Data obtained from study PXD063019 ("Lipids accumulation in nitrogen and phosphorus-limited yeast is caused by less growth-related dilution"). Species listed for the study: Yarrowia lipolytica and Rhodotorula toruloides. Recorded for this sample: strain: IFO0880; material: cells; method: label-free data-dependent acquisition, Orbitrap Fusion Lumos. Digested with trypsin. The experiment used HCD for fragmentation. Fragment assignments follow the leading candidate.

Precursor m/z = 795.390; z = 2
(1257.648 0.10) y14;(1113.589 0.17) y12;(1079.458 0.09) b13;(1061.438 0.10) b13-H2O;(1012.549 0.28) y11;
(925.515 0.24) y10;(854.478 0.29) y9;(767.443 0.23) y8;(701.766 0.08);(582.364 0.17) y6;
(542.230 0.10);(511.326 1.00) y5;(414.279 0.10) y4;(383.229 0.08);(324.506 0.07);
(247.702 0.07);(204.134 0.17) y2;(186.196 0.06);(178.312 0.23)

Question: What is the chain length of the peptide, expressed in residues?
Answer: The peptide is 18 residues long.

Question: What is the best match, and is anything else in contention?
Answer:
  SASSGSTSASGQAPPLGK, 0.99